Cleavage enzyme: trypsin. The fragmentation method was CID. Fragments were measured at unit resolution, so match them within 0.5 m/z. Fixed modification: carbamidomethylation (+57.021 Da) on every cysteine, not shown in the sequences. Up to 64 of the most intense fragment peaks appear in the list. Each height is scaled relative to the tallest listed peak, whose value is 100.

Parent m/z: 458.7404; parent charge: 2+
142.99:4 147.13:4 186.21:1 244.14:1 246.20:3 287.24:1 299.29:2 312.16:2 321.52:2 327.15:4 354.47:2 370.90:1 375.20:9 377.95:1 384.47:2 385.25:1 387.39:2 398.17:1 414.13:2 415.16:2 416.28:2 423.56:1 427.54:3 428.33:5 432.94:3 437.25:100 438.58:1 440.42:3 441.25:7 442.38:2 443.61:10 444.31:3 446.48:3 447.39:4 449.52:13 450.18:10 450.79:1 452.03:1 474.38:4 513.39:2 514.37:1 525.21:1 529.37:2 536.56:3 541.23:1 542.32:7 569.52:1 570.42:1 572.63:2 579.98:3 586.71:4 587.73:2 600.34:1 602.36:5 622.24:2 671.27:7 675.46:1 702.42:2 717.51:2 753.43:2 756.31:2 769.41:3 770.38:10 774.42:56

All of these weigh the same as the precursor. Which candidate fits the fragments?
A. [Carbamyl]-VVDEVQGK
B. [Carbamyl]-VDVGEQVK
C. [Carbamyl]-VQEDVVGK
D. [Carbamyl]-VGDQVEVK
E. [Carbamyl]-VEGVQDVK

Selected: D, [Carbamyl]-VGDQVEVK. Matched b and y ion counts: 6 for A, 8 for B, 5 for C, 13 for D and 8 for E.

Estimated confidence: strong
Annotation: 774.42 [y7]; 449.52 [precursor-H2O^2+]; 770.38 [b7]; 375.20 [y3]; 542.32 [b5]; 671.27 [b6]; 602.36 [y5]; 474.38 [y4]; 147.13 [y1]; 142.99 [b1]; 246.20 [y2]; 717.51 [y6]